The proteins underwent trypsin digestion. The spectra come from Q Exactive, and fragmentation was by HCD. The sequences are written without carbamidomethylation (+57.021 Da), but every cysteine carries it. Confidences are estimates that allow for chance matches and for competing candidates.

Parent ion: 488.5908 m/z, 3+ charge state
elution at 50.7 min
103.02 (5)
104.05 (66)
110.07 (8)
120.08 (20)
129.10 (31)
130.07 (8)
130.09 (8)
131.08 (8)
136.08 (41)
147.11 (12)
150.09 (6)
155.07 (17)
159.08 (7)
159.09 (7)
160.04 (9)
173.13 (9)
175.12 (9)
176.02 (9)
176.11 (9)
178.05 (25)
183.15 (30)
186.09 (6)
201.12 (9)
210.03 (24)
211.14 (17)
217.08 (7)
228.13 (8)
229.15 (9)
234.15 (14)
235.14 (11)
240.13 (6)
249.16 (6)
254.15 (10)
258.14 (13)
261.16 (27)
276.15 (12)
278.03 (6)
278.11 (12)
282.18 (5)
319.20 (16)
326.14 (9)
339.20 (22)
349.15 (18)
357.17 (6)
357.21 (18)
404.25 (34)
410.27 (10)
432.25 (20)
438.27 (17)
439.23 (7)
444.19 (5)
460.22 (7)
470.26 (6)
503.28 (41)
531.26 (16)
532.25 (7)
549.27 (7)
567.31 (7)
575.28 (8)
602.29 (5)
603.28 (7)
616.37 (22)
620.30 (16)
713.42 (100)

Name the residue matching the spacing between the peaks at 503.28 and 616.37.
The spacing of 113.09 matches leucine or isoleucine (L/I), whose residue mass is 113.08.

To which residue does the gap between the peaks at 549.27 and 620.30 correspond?
The gap is 71.03, which matches alanine (A), residue mass 71.04.

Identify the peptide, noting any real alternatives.
ASIYNAMPLAGVEK (high, 99%)

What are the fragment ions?
104.05 → Imm-M
129.10 → y1-18
130.09 → y1-17
131.08 → a2
136.08 → Imm-Y
147.11 → y1
159.08 → b2
173.13 → int. SI-28
183.15 → int. PL-28
186.09 → int. NA
201.12 → int. SI
211.14 → int. PL
228.13 → int. AGV
254.15 → b3-18
258.14 → y2-18
276.15 → y2
278.11 → int. YN
282.18 → int. PLA
339.20 → int. PLAG
349.15 → int. YNA
357.17 → int. AGVE
357.21 → y7^2+
432.25 → y4
438.27 → int. PLAGV
503.28 → y5
531.26 → b5-18
532.25 → b5-17
549.27 → b5
567.31 → int. PLAGVE
602.29 → b6-18
603.28 → b6-17
616.37 → y6
620.30 → b6
713.42 → y7

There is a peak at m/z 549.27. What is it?
m/z 549.27 represents b5, namely the first 5 residues (ASIYN), charge 1+.

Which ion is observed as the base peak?
The ion y7 gives the peak at m/z 713.42; it corresponds to the last 7 residues (PLAGVEK), charge 1+.

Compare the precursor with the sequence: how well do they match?
The calculated m/z is 488.5903, so the error is +1.1 ppm.

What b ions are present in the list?
b2, b5 and b6.